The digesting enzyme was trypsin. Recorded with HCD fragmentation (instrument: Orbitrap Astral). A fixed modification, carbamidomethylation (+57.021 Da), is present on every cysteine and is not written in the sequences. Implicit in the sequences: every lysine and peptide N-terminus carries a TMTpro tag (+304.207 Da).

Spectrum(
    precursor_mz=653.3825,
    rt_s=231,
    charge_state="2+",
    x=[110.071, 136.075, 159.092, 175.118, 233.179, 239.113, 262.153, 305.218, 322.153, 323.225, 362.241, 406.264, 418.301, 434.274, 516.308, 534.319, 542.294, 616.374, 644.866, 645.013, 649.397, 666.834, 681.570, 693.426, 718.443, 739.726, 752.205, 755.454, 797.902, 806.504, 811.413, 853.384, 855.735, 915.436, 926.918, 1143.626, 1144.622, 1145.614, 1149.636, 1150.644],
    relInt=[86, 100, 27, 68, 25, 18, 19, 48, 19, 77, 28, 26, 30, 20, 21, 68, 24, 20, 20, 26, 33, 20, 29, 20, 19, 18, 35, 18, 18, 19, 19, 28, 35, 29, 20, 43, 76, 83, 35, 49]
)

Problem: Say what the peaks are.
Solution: H immonium (110.071); y1 (175.118); y2 (262.153); cleaved tag (305.218); b1 (418.301); precursor-NH3++ (644.866); b3 (693.426); b4 (806.504)

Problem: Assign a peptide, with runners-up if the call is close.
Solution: IFQIHTSR - probable, 95%

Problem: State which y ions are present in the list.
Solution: y1 and y2.

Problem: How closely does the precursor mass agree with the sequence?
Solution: Calculated m/z: 653.3836; error: -1.6 ppm.

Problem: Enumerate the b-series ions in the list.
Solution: b1, b3 and b4.

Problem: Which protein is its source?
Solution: 26S proteasome regulatory subunit 4 (PSMC1, P62191), residues 364 to 371.